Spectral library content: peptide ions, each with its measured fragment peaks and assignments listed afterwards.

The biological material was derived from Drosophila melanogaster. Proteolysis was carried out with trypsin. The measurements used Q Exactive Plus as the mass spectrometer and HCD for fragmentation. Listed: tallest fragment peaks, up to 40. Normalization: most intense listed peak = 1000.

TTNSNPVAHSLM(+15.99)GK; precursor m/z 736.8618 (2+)
• 129.102(243) y1-H2O
• 175.107(127) a2
• 175.119(113)
• 203.103(198) b2
• 204.134(160) y2
• 294.957(109)
• 456.176(117)
• 500.210(167) b5-H2O
• 510.396(175)
• 518.220(118) b5
• 537.937(101)
• 551.286(193) y5
• 571.749(222)
• 626.806(97) y12-H2O++
• 635.816(405) y12++
• 686.342(132) y13++
• 688.343(291) y6
• 696.350(171)
• 703.514(154)
• 704.864(953) prec-CH4SO++
• 709.314(134)
• 727.852(275) prec-H2O++
• 728.346(329) prec-NH3++
• 759.381(228) y7
• 780.122(118)
• 780.180(121)
• 780.611(110)
• 780.689(126)
• 891.504(492) y9-CH4SO
• 908.085(106)
• 922.434(140) b9
• 955.503(1000) y9
• 1038.480(104)
• 1069.546(107) y10
• 1104.528(111)
• 1156.579(117) y11
• 1233.391(100)
• 1246.614(107)
• 1304.041(103)
• 1308.603(97) b13-H2O
Match probability: 99%

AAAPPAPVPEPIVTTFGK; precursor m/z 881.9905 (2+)
• 129.103(66) y1-H2O
• 136.076(64)
• 147.113(49) y1
• 169.097(48) internal AP
• 175.119(40)
• 200.139(28)
• 204.135(51) y2
• 212.139(43)
• 214.119(28) b3
• 228.135(36)
• 240.135(29) internal AAP
• 244.166(48)
• 250.119(75)
• 261.087(28)
• 266.150(156) internal APP
• 268.130(35)
• 275.172(27)
• 278.114(72)
• 311.172(37) b4
• 337.187(45) internal AAPP
• 392.156(47)
• 408.224(27) b5
• 462.271(54) internal PPAPV
• 479.262(89) b6
• 553.298(30) y5
• 712.378(36)
• 772.381(28)
• 775.435(1000) y15++
• 807.376(39)
• 810.950(26) y16++
• 811.453(28) y16++ M+1
• 862.505(37) y8
• 983.975(41)
• 1068.530(29)
• 1069.028(47)
• 1088.599(144) y10
• 1107.594(58)
• 1199.615(25)
• 1284.721(240) y12
• 1452.807(117) y14
Match probability: 99%